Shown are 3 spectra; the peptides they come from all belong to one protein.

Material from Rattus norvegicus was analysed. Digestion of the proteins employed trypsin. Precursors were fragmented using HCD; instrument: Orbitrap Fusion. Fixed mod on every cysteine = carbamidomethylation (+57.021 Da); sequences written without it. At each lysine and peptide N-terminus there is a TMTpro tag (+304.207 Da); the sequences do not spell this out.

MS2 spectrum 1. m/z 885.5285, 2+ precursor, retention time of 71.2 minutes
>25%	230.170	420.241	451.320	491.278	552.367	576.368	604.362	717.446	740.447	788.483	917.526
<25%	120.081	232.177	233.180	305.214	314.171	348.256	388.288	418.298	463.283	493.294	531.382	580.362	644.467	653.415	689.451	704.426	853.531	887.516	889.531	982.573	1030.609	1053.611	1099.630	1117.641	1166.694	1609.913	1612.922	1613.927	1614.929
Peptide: DALLAELSTTK (very strong)
What each peak is: 305.21: whole tag, 314.17: int LAE, 420.24: b1, 451.32: y1, 463.28: a2, 491.28: b2, 552.37: y2, 576.37: a3, 604.36: b3, 653.42: y3, 689.45: a4, 717.45: b4, 740.45: y4, 788.48: b5, 853.53: y5, 889.53: a6, 917.53: b6, 982.57: y6, 1030.61: b7, 1053.61: y7, 1099.63: b8-18, 1117.64: b8, 1166.69: y8

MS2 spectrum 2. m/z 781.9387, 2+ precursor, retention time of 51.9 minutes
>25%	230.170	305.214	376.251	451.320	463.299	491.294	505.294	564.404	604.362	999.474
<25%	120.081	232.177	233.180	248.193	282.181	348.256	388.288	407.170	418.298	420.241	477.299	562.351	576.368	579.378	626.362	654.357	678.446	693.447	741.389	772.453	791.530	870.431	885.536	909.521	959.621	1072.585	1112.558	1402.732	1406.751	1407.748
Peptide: WYSEELK (very strong)
What each peak is: 305.21: whole tag, 451.32: y1, 463.30: a1, 491.29: b1, 564.40: y2, 626.36: a2, 654.36: b2, 693.45: y3, 741.39: b3, 870.43: b4, 909.52: y5, 999.47: b5, 1072.59: y6, 1112.56: b6

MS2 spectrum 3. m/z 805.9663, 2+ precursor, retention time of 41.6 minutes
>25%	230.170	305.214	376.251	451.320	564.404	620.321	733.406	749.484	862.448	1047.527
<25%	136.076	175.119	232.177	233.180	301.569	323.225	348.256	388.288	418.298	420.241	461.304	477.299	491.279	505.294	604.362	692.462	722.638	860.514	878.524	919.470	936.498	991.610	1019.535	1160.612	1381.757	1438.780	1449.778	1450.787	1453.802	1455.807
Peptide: AEDLEGQIK (very strong)
What each peak is: 305.21: whole tag, 348.26: a1, 376.25: b1, 451.32: y1, 477.30: a2, 505.29: b2, 564.40: y2, 620.32: b3, 692.46: y3, 733.41: b4, 749.48: y4, 860.51: y5-18, 862.45: b5, 878.52: y5, 919.47: b6, 991.61: y6, 1019.54: a7, 1047.53: b7, 1160.61: b8

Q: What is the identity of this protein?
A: Early endosome antigen 1 (Eea1, A0A8I6AIN6).